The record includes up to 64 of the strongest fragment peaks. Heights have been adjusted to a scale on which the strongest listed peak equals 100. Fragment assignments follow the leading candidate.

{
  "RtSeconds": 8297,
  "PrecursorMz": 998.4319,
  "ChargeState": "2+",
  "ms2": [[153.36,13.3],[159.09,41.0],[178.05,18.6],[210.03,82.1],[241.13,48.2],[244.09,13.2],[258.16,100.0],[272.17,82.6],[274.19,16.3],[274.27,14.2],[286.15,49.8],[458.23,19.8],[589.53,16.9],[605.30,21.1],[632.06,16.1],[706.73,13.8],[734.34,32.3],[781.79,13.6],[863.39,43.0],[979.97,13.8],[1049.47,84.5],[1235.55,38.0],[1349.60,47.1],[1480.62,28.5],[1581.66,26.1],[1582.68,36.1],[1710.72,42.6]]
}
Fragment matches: 272.17: y2 +PR, 458.23: y4 +GE, 605.30: y5 +F, 734.34: y6 +E, 863.39: y7 +E, 1049.47: y8 +W, 1235.55: y9 +W, 1349.60: y10 +N, 1480.62: y11 +M, 1710.72: y13 +ET, 286.15: b2 +WV, 258.16: a2, 159.09: immonium W
Leading candidate: WVETMNWWEEFGEPR (fairly confident, 90%)
Mods: none | Formula: C93H122N22O26S | Monoisotopic mass: 1994.8621 Da | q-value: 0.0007 | Protein match: C2H2-type domain-containing protein (C3747_96g86, A0A2V2WH96) | Position in protein: 87-101 | Protein's organism: Trypanosoma cruzi | Neutral mass: 1994.849 Da | Stretches of unproven order: W1-V2, E3-T4, G12-E13, P14-R15

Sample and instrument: Species in the dataset: Leishmania tarentolae and Trypanosoma cruzi cruzi. The protein sample was treated with trypsin for digestion. Data were collected on Q Exactive.